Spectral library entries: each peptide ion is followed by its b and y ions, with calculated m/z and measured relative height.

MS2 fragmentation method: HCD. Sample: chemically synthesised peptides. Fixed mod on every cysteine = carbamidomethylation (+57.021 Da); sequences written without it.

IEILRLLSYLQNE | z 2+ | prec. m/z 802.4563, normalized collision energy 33
148.060 19 y1
243.134 53 b2
262.103 73 y2
356.218 11 b3
390.162 25 y3
426.289 2 b7(2+)
469.302 2 b4
469.805 4 b8(2+)
503.246 14 y4
551.337 2 b9(2+)
607.879 3 b10(2+)
625.403 28 b5
666.309 3 y5
671.908 2 b11(2+)
738.487 22 b6
753.341 2 y6
851.571 44 b7
866.425 4 y7
938.603 50 b8
1101.667 100 b9
1135.611 11 y9
1214.751 70 b10
1248.695 10 y10
1342.809 47 b11
1361.779 14 y11
1456.852 2 b12
1490.821 3 y12

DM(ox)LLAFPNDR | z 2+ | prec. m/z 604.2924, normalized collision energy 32
175.119 17 y1
263.070 92 b2
290.146 1 y2
376.154 53 b3
489.238 7 b4
501.242 41 y4
560.275 4 b5
648.310 48 y5
719.347 100 y6
832.431 61 y7
945.515 44 y8

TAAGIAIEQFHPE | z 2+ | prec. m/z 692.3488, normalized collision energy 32
148.060 8 y1
173.092 75 b2
244.129 25 b3
245.113 33 y2
301.151 70 b4
382.172 38 y3
414.235 18 b5
450.217 1 y7(2+)
485.272 12 b6
529.241 12 y4
598.356 2 b7
657.299 13 y5
786.342 45 y6
899.426 46 y7
970.463 100 y8
1002.525 1 b10
1083.547 10 y9
1139.584 5 b11
1140.568 24 y10
1211.605 15 y11

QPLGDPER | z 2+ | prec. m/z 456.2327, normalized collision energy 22
175.119 6 y1
304.162 1 y2
343.677 36 y6(2+)
392.203 4 y7(2+)
401.214 100 y3
511.251 2 b5
516.241 15 y4
573.263 47 y5
686.347 23 y6

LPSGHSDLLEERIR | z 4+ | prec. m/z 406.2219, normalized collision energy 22
287.177 5 y4(2+)
423.230 2 y10(3+)
442.237 2 y11(3+)
464.782 3 y7(2+)
471.248 19 y12(3+)
503.599 100 y13(3+)
522.296 1 y8(2+)
565.812 4 y9(2+)
634.341 1 y10(2+)
662.852 4 y11(2+)
706.368 7 y12(2+)

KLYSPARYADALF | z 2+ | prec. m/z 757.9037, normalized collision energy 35
166.086 33 y1
242.186 27 b2
279.170 16 y2
405.250 16 b3
492.282 11 b4
525.790 4 b9(2+)
583.304 47 b10(2+)
618.822 38 b11(2+)
816.473 7 b7
855.436 4 y7
926.473 4 y8
1023.526 73 y9
1050.573 2 b9
1110.558 60 y10
1165.600 53 b10
1236.637 31 b11
1273.621 100 y11
1349.721 7 b12
1386.705 29 y12

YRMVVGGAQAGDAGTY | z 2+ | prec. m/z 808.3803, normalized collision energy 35
182.081 71 y1
283.129 42 y2
320.172 17 b2
417.718 14 b8(2+)
451.212 14 b3
481.747 10 b9(2+)
517.266 10 b10(2+)
550.281 39 b4
583.236 3 y6
603.290 4 b12(2+)
649.349 59 b5
654.273 3 y7
706.370 19 b6
763.392 33 b7
834.429 46 b8
962.488 58 b9
1033.525 23 b10
1090.546 17 b11
1205.573 100 b12
1276.610 19 b13
1333.632 23 b14

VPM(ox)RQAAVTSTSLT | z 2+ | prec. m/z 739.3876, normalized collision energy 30
120.066 7 y1
197.128 3 b2
233.150 30 y2
320.182 7 y3
385.703 20 b7(2+)
421.229 9 y4
435.237 28 b8(2+)
485.761 26 b9(2+)
500.265 7 b4
508.261 8 y5
529.277 34 b10(2+)
579.800 14 b11(2+)
609.309 26 y6
623.316 11 b12(2+)
628.324 4 b5
679.858 11 b13(2+)
689.853 16 y13(2+)
699.361 19 b6
708.377 9 y7
770.398 43 b7
869.466 100 b8
970.514 34 b9
1057.546 20 b10
1158.594 20 b11
1245.626 30 b12

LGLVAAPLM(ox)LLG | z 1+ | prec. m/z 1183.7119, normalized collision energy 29
171.113 2 b2
284.197 9 b3
383.265 3 b4
449.243 12 y4
454.302 11 b5
525.340 19 b6
562.327 2 y5
622.392 6 b7
659.380 100 y6
730.417 26 y7
735.476 6 b8
801.454 3 y8
882.512 10 b9
995.596 9 b10
1108.680 3 b11

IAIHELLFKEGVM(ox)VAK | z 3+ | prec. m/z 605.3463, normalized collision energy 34
147.113 79 y1
185.128 76 b2
218.150 48 y2
317.218 17 y3
339.203 7 b6(2+)
435.271 17 b4
439.244 14 y8(2+)
464.254 17 y4
512.778 10 y9(2+)
563.322 7 y5
564.314 79 b5
569.320 14 y10(2+)
620.344 59 y6
625.862 10 y11(2+)
626.358 10 b11(2+)
675.893 7 b12(2+)
677.398 100 b6
690.384 28 y12(2+)
749.386 83 y7
758.913 79 y13(2+)
790.482 52 b7
815.455 28 y14(2+)
850.974 28 y15(2+)
877.481 34 y8
937.551 24 b8
1024.550 24 y9
1137.634 14 y10
1250.718 10 y11
1251.710 7 b11

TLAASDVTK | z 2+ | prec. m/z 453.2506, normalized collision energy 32
147.113 4 y1
215.139 34 b2
248.160 21 y2
286.176 5 b3
347.229 10 y3
462.256 5 y4
549.288 13 y5
620.325 23 y6
691.362 100 y7
804.446 3 y8

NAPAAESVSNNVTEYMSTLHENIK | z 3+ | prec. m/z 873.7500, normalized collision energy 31
147.113 29 y1
186.087 44 b2
260.197 14 y2
283.140 49 b3
320.674 5 y5(2+)
354.177 15 b4
374.240 31 y3
425.214 8 b5
471.256 7 y8(2+)
503.282 43 y4
536.776 9 y9(2+)
554.257 8 b6
618.308 16 y10(2+)
640.341 88 y5
733.353 26 y12(2+)
740.357 6 b8
753.425 33 y6
854.473 32 y7
896.930 7 y15(2+)
940.446 30 y16(2+)
941.505 98 y8
989.981 13 y17(2+)
1033.497 18 y18(2+)
1072.546 76 y9
1098.018 8 y19(2+)
1133.536 17 y20(2+)
1169.055 10 y21(2+)
1217.581 16 y22(2+)
1235.609 66 y10
1364.651 40 y11
1465.699 100 y12
1564.768 14 y13
1678.811 11 y14
1879.885 9 y16

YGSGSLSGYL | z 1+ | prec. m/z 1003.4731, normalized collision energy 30
221.092 48 b2
295.165 36 y2
308.124 100 b3
365.146 43 b4
452.178 36 b5
552.303 17 y5
565.262 40 b6
652.294 29 b7
709.315 31 b8
872.378 22 b9

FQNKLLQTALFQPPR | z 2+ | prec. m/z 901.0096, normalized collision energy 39
175.119 32 y1
272.172 11 y2
276.134 66 b2
369.224 75 y3
390.177 14 b3
497.283 14 y4
518.272 7 b4
631.356 28 b5
644.352 20 y5
744.440 5 b6
757.436 17 y6
828.473 34 y7
929.520 47 y8
1057.579 61 y9
1170.663 100 y10
1283.747 50 y11
1411.842 8 y12
1525.885 11 y13